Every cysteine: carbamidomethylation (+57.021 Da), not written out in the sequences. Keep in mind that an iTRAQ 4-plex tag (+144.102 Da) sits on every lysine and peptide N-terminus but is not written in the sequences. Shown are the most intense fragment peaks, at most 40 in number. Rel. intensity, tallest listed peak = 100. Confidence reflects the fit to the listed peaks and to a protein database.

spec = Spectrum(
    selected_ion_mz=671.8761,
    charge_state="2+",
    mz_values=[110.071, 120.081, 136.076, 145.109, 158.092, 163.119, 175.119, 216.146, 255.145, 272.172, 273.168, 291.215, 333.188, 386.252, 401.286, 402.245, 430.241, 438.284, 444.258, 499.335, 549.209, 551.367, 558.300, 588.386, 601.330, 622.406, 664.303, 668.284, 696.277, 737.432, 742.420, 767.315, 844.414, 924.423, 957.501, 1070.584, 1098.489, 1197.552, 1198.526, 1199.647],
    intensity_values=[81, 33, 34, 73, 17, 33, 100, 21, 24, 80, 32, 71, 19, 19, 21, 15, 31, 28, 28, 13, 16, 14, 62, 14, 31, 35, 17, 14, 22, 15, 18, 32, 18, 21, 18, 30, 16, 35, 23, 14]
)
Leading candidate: QLLQDISEPR, 0.99
Modified residues: only the fixed ones; Elemental formula: C55[13C]3H99N16[15N]O19; Monoisotopic mass: 1341.7374 Da; Intensity explained: 38%; Cleavages seen: 6 of 9; From protein: E3 ubiquitin-protein ligase RNF213 (Rnf213, E9Q555); Location: 1368-1377; Organism: Mus musculus; Order taken from the database: Q4-D5, I6-E8
Assignments: intact tag at 145.109; y1-NH3 at 158.092; y1 at 175.119; y2-NH3 at 255.145; y2 at 272.172; b1 at 273.168; b2 at 386.252; b3 at 499.335; y5 at 601.330; b5 at 742.420; y7 at 844.414; y8 at 957.501; y9 at 1070.584

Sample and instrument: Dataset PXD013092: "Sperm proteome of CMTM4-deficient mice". Source organism: Mus musculus. Recorded for this sample: material: sperm; itraq mix: Cmtm4 knockout and wild type. Proteins were proteolysed with trypsin. Mass spectrometer: Q Exactive.